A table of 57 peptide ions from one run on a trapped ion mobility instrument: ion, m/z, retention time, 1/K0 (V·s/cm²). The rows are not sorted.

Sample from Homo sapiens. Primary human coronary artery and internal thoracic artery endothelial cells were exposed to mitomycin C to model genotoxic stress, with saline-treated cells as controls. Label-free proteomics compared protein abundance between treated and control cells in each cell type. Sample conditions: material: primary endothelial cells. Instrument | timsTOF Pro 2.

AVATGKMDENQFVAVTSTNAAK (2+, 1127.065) RT 25.5 min; 1/K0 = 1.239
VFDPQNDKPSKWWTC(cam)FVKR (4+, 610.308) RT 38.5 min; 1/K0 = 0.830
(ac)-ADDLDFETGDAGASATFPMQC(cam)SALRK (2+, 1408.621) RT 48.9 min; 1/K0 = 1.385
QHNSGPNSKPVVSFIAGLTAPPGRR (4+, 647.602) RT 39.4 min; 1/K0 = 0.919
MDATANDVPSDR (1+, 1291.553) RT 10.7 min; 1/K0 = 1.535
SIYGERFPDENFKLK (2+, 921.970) RT 31.2 min; 1/K0 = 1.113
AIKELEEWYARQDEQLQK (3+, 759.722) RT 34.1 min; 1/K0 = 0.905
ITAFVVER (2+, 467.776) RT 25.4 min; 1/K0 = 0.774
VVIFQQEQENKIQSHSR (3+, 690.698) RT 17.1 min; 1/K0 = 0.910
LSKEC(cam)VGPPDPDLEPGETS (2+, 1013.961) RT 26.0 min; 1/K0 = 1.136
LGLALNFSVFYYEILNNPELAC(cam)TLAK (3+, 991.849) RT 64.1 min; 1/K0 = 1.025
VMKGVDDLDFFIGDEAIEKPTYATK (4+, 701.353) RT 51.3 min; 1/K0 = 0.927
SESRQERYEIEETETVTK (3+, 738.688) RT 13.9 min; 1/K0 = 0.880
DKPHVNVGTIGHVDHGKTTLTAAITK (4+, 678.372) RT 22.0 min; 1/K0 = 0.906
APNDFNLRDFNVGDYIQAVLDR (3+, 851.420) RT 61.8 min; 1/K0 = 0.920
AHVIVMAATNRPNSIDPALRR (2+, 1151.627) RT 23.0 min; 1/K0 = 1.317
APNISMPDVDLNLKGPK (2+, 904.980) RT 42.1 min; 1/K0 = 1.126
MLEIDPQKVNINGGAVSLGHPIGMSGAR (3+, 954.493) RT 45.8 min; 1/K0 = 1.164
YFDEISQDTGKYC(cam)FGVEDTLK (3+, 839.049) RT 43.4 min; 1/K0 = 0.943
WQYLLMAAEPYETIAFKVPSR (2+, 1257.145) RT 59.5 min; 1/K0 = 1.337
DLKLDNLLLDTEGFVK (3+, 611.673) RT 59.5 min; 1/K0 = 0.858
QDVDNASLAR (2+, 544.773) RT 10.1 min; 1/K0 = 0.853
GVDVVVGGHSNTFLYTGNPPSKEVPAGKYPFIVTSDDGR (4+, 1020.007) RT 45.8 min; 1/K0 = 1.142
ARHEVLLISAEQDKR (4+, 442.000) RT 14.3 min; 1/K0 = 0.776
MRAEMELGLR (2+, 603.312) RT 23.9 min; 1/K0 = 0.924
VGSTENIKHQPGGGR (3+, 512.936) RT 6.3 min; 1/K0 = 0.808
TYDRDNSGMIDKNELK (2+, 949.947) RT 13.1 min; 1/K0 = 1.089
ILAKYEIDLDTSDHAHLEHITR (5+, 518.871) RT 29.2 min; 1/K0 = 0.803
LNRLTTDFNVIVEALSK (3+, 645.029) RT 59.6 min; 1/K0 = 0.820
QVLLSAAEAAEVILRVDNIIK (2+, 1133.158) RT 62.8 min; 1/K0 = 1.345
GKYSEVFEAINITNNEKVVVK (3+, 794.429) RT 41.2 min; 1/K0 = 1.003
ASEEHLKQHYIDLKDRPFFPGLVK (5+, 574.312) RT 35.9 min; 1/K0 = 0.871
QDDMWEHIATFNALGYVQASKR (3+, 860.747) RT 53.1 min; 1/K0 = 1.067
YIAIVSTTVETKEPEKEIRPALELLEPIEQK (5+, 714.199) RT 53.4 min; 1/K0 = 0.985
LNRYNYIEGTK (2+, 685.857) RT 13.5 min; 1/K0 = 0.973
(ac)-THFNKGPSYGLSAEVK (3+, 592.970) RT 23.0 min; 1/K0 = 0.875
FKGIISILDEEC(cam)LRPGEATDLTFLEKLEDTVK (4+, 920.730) RT 60.8 min; 1/K0 = 1.109
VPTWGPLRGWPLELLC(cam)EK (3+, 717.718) RT 61.0 min; 1/K0 = 0.855
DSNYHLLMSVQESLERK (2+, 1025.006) RT 41.8 min; 1/K0 = 1.188
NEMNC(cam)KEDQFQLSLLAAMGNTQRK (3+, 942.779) RT 46.3 min; 1/K0 = 1.114
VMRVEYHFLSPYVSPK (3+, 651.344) RT 36.6 min; 1/K0 = 0.916
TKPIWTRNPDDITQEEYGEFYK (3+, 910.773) RT 35.4 min; 1/K0 = 0.978
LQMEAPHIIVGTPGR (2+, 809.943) RT 34.6 min; 1/K0 = 1.059
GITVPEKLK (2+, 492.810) RT 17.7 min; 1/K0 = 0.876
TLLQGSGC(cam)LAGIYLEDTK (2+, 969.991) RT 48.9 min; 1/K0 = 1.132
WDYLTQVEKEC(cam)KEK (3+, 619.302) RT 24.8 min; 1/K0 = 0.843
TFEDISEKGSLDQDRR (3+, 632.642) RT 16.0 min; 1/K0 = 0.892
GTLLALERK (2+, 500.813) RT 19.7 min; 1/K0 = 0.847
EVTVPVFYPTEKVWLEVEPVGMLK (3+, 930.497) RT 61.2 min; 1/K0 = 1.018
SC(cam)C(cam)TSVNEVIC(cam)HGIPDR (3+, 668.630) RT 27.2 min; 1/K0 = 0.900
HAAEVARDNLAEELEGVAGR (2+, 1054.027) RT 33.8 min; 1/K0 = 1.193
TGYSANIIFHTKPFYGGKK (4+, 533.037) RT 29.3 min; 1/K0 = 0.773
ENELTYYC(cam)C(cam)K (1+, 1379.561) RT 17.3 min; 1/K0 = 1.540
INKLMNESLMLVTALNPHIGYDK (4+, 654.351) RT 57.1 min; 1/K0 = 0.943
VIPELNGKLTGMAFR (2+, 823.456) RT 42.9 min; 1/K0 = 1.079
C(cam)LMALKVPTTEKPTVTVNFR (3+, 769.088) RT 41.5 min; 1/K0 = 0.957
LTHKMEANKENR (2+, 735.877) RT 5.3 min; 1/K0 = 0.971